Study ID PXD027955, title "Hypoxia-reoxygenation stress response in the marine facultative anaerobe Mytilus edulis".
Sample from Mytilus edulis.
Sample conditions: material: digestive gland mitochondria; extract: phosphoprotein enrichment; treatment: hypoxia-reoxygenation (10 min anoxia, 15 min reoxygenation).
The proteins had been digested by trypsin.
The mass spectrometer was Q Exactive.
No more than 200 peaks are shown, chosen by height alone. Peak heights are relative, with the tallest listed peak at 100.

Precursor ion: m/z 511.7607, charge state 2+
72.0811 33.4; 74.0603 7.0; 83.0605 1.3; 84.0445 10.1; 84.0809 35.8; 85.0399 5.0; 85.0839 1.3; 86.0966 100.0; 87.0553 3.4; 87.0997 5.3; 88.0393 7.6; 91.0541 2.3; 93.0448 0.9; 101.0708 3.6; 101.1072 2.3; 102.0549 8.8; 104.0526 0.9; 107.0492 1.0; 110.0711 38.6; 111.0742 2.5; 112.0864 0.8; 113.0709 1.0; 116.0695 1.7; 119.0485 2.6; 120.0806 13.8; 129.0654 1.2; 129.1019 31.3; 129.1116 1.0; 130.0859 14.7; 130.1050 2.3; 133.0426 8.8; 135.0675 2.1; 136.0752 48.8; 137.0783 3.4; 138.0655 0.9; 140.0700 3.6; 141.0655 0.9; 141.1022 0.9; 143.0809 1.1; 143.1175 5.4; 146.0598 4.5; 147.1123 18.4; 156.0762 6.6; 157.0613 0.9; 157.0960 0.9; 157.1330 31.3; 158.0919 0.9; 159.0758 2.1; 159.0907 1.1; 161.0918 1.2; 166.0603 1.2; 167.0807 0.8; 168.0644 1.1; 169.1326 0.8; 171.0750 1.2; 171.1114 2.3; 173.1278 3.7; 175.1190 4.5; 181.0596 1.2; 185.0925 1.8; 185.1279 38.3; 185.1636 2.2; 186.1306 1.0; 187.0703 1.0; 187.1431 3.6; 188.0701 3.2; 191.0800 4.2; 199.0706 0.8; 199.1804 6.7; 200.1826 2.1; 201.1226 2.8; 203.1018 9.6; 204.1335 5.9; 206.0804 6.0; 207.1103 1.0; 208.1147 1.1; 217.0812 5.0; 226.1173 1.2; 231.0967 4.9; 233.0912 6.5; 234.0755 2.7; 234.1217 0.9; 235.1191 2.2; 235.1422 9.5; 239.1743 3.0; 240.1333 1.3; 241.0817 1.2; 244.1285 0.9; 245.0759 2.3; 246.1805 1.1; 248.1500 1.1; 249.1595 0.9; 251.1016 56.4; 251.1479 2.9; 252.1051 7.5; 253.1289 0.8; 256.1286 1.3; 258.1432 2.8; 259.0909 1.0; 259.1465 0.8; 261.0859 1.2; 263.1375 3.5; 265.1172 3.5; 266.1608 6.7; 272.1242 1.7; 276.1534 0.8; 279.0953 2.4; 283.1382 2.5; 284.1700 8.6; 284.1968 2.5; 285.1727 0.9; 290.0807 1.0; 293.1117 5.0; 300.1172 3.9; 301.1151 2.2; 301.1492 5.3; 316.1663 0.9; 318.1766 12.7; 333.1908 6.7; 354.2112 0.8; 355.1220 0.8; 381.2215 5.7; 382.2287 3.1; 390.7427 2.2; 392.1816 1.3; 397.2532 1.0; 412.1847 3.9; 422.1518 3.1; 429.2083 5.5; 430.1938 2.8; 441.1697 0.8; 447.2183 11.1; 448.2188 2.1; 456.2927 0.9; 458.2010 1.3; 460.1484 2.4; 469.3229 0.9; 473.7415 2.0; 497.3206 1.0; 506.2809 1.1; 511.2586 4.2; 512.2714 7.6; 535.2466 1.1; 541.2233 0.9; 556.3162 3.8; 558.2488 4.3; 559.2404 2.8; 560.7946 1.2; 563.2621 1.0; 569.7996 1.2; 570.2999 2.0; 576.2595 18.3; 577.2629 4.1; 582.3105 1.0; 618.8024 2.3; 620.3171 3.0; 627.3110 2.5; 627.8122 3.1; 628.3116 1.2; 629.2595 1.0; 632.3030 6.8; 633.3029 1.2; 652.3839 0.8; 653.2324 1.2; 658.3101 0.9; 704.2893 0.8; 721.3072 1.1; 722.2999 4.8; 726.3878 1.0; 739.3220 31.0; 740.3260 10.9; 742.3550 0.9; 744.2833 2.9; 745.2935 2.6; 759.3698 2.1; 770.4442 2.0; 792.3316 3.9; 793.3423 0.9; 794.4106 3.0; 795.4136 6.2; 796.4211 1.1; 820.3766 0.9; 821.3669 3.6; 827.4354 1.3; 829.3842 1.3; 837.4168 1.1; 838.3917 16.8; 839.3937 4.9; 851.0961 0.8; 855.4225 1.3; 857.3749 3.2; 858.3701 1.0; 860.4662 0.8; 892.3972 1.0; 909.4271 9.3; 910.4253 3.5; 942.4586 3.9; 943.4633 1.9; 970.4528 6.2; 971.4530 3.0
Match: LAVYEENGK
Estimated confidence: high
Other candidates: none
Mods: none
Elemental formula: C45H71N11O16
Theoretical neutral mass: 1021.5080 Da
Precursor mass error: -1.2 ppm
Matched intensity: 56%
Bonds covered: 8 of 8
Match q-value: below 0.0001
Protein match: 1-phosphatidylinositol 4,5-bisphosphate phosphodiesterase (MEDL_34141, A0A8S3SHQ6)
Organism: Mytilus edulis
Residues the ladder does not order: none
Annotated peaks:
| m/z | ion |
|---|---|
| 86.0966 | Imm-L/I |
| 136.0752 | Imm-Y |
| 185.1279 | b2 |
| 84.0809 | Imm-K-NH3 |
| 72.0811 | Imm-V |
| 129.1019 | y1-H2O |
| 157.1330 | a2 |
| 739.3220 | y6 |
| 147.1123 | y1 |
| 576.2595 | y5 |
| 838.3917 | y7 |
| 130.0859 | y1-NH3 |
| 318.1766 | y3 |
| 447.2183 | y4 |
| 740.3260 | y6 M+1 |
| 84.0445 | Imm-E-H2O |
| 235.1422 | VY-CO internal |
| 909.4271 | y8 |
| 102.0549 | Imm-E |
| 204.1335 | y2 |
| 429.2083 | y4-H2O |
| 143.1175 | AV-CO internal |
| 87.0997 | Imm-L/I M+1 |
| 301.1492 | y3-NH3 |
| 293.1117 | YE internal |
| 231.0967 | EE-CO internal |
| 839.3937 | y7 M+1 |
| 722.2999 | y6-NH3 |
| 558.2488 | y5-H2O |
| 577.2629 | y5 M+1 |
| 821.3669 | y7-NH3 |
| 265.1172 | YE-CO internal |
| 263.1375 | VY internal |
| 910.4253 | y8 M+1 |
| 137.0783 | Imm-Y M+1 |
| 87.0553 | Imm-N |
| 422.1518 | YEE internal |
| 430.1938 | y4-NH3 |
| 284.1968 | b3 |
| 130.1050 | y1-H2O M+1 |
| 171.1114 | AV internal |
| 101.1072 | Imm-K |
| 301.1151 | ENG internal |
| 448.2188 | y4 M+1 |
| 85.0839 | Imm-K-NH3 M+1 |
| 392.1816 | VYE internal |
| 241.0817 | EE-H2O internal |
| 721.3072 | y6-H2O |
| 186.1306 | b2 M+1 |
| 259.0909 | EE internal |
| 892.3972 | y8-NH3 |
| 820.3766 | y7-H2O |